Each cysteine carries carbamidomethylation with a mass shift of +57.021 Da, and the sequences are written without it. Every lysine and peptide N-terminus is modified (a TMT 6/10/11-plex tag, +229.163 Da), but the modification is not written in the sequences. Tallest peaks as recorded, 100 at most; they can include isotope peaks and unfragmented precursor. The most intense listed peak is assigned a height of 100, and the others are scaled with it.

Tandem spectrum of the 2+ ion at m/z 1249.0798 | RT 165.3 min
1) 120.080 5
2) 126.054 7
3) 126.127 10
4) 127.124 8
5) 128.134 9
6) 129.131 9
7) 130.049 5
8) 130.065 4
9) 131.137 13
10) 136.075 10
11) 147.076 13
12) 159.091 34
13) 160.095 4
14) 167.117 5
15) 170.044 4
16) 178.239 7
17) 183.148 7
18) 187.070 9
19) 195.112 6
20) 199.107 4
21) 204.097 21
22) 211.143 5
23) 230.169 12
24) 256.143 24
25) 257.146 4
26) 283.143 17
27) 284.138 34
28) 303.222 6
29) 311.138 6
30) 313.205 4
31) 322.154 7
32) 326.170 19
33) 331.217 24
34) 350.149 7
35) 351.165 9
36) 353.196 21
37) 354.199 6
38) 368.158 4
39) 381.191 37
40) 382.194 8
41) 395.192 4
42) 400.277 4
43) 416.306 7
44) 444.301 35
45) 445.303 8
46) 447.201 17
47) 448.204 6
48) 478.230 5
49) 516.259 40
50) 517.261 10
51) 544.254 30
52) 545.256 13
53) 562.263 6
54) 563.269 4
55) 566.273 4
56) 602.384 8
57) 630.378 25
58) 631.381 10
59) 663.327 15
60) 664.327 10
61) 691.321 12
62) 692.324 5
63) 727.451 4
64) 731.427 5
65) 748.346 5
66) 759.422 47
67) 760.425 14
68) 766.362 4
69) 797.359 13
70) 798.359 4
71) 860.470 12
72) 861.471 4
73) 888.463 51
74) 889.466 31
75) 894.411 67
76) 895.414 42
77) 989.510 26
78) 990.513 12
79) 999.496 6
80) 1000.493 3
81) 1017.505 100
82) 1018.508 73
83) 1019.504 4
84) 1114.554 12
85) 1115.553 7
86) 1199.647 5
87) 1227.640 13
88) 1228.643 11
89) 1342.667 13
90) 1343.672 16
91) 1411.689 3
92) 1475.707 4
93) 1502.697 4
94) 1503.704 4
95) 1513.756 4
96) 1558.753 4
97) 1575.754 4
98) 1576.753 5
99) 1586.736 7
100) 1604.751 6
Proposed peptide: TIWEEEPIDCTPPWYFGQ [99%]
Mods: only the fixed ones; Elemental formula: C114[13C]4H162N23[15N]O34S; Intensity explained: 85%; Protein: N-ribosyldihydronicotinamide:quinone dehydrogenase 2 (NQO2, A0ABI7XUE5); Species: Felis catus; Precursor neutral mass: 2496.145 Da
Fragment ions: 120.080 Imm-F; 126.127 tag reporter; 127.124 tag reporter; 128.134 tag reporter; 129.131 tag reporter; 131.137 tag reporter; 136.075 Imm-Y; 147.076 y1; 159.091 Imm-W; 160.095 Imm-W isotope; 167.117 internal PP-CO; 183.148 internal PI-CO; 187.070 y2-NH3; 195.112 internal PP; 199.107 internal TP; 204.097 y2; 211.143 internal PI; 230.169 whole tag; 256.143 internal PW-CO; 257.146 internal PW-CO isotope; 283.143 internal YF-CO; 284.138 internal PW; 303.222 a1; 311.138 internal YF; 322.154 internal WY-CO; 326.170 internal PID; 331.217 b1; 350.149 internal WY; 351.165 y3; 368.158 internal YFG; 381.191 internal PPW; 382.194 internal PPW isotope; 416.306 a2; 444.301 b2; 445.303 b2 isotope; 447.201 internal PWY; 448.204 internal PWY isotope; 544.254 internal PPWY; 545.256 internal PPWY isotope; 602.384 a3; 630.378 b3; 631.381 b3 isotope; 691.321 internal PPWYF; 692.324 internal PPWYF isotope; 731.427 a4; 748.346 internal PPWYFG; 759.422 b4; 760.425 b4 isotope; 797.359 y6; 798.359 y6 isotope; 860.470 a5; 861.471 a5 isotope; 888.463 b5; 889.466 b5 isotope; 894.411 y7; 895.414 y7 isotope; 989.510 a6; 990.513 a6 isotope; 999.496 b6-H2O; 1000.493 b6-H2O isotope; 1017.505 b6; 1018.508 b6 isotope; 1019.504 b6 2nd isotope; 1114.554 b7; 1115.553 b7 isotope; 1199.647 a8; 1227.640 b8; 1228.643 b8 isotope; 1342.667 b9; 1343.672 b9 isotope; 1502.697 b10; 1503.704 b10 isotope

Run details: The sample comes from Felis catus. Conditions of this sample: material: kidney cortex. Proteins were cut into peptides with trypsin. Instrument: Orbitrap Fusion Lumos.